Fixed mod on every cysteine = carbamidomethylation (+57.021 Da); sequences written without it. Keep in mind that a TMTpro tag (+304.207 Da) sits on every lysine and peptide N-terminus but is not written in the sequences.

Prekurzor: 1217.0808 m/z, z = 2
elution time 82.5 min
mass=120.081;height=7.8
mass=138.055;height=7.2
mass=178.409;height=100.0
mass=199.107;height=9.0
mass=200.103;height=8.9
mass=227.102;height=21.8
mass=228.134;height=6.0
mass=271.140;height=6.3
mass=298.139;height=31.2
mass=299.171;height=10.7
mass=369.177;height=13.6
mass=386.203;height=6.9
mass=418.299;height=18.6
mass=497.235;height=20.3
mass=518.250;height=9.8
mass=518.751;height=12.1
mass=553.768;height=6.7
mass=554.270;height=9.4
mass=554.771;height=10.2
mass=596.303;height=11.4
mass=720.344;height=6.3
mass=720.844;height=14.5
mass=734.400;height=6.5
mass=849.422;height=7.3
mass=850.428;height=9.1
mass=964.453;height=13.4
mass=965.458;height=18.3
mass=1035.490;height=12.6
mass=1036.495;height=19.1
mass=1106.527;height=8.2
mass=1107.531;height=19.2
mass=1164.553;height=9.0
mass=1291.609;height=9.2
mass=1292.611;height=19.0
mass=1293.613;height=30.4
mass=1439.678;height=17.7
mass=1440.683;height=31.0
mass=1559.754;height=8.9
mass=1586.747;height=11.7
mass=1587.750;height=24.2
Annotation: imm F 120.081, b1 418.299, b5 734.400, b6 849.422, b7 964.453, b8 1035.490, b9 1106.527, b11 1291.609
Proposed peptide: LSGGDDDAAGQFFPEAAQVAY, probability 0.90
Mass error: +0.6 ppm
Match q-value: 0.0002
Protein: Annexin A6 (ANXA6, P08133)
Organism: Homo sapiens
Residues the ladder does not order: S2-D5, G10-Q11, F12-Y21

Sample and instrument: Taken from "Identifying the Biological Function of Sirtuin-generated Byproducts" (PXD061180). Organism: Homo sapiens. Sample conditions: strain: HCT116; material: cell lysate; extract: soluble fraction after 48-58 °C heat gradient; multiplexed treatments: water control, O-acetyl-ADP-ribose, ADP-ribose, nicotinamide, NAD, AMP (1 mM each). Protein digestion was performed with trypsin. Mass spectrometer: Orbitrap Fusion Lumos. Fragmentation method: HCD.